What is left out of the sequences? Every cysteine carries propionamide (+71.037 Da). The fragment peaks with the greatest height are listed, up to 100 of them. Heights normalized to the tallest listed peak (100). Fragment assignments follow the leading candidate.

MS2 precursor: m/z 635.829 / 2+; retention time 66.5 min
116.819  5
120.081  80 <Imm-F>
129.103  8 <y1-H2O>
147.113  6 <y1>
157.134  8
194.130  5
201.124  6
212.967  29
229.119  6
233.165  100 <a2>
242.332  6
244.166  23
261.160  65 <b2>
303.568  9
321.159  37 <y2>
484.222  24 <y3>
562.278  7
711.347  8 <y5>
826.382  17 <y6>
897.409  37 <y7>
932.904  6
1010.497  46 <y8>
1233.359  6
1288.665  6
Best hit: FLLADNLYCK (0.99)
Mods: only the fixed ones
Calculated monoisotopic mass: 1269.6427 Da
Share of listed intensity explained: 78%
Bond coverage: 7 of 9
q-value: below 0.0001

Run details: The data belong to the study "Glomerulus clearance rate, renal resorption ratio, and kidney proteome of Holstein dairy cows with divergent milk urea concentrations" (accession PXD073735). The sample is from Bos taurus. Experimental condition: strain: German Holstein; material: kidney cortex and medulla; medium: total mixed ration, 15% crude protein. Protease used: trypsin. Source instrument: Q Exactive HF.